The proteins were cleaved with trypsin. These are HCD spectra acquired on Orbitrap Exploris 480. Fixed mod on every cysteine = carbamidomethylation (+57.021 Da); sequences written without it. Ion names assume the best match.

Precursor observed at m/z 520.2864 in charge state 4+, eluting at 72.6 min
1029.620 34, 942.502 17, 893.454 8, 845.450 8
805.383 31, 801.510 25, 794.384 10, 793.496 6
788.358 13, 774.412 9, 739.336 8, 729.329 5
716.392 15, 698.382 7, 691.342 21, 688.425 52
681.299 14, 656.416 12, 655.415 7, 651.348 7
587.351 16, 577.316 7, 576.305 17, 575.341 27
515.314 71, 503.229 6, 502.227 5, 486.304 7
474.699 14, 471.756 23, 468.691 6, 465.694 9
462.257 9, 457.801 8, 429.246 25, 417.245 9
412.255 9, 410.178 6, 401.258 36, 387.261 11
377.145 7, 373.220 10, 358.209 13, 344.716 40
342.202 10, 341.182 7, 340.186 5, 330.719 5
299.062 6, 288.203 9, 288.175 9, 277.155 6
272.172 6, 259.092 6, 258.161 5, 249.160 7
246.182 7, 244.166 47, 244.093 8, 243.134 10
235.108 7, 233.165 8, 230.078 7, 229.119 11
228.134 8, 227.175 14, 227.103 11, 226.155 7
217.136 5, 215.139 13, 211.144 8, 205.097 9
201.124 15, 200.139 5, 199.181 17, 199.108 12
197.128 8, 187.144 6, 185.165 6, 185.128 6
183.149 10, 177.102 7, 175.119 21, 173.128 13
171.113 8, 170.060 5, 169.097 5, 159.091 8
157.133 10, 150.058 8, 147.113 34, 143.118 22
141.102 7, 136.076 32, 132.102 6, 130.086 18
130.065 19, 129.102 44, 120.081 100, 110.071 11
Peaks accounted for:
147.113	y1
244.166	y2
358.209	y3
429.246	y4
691.342	y6
805.383	y7
462.257	b4
575.341	b5
288.175	b5^2+
688.425	b6
344.716	b6^2+
801.510	b7
401.258	b7^2+
457.801	b8^2+
1029.620	b9
515.314	b9^2+
129.102	y1-H2O
130.086	y1-NH3
226.155	y2-H2O
341.182	y3-NH3
788.358	y7-NH3
157.133	internal AI-CO
185.128	internal AI
199.181	internal IL-CO
200.139	internal LN-CO
201.124	internal ID-CO
227.175	internal IL
228.134	internal LN
229.119	internal ID
230.078	internal ND
342.202	internal IID
377.145	internal NDF
110.071	Imm-H
120.081	Imm-F
First choice: PRHAILIIDMLNDFANPK (prob. 0.99)
PTMs: none; Elemental formula: C94H152N26O25S; Calculated mass: 2077.1143 Da; Matched intensity: 55%; Backbone bonds with an ion: 12 of 17; Neutral mass: 2077.116 Da; Order taken from the database: P1-A4, M10-L11, D13-F14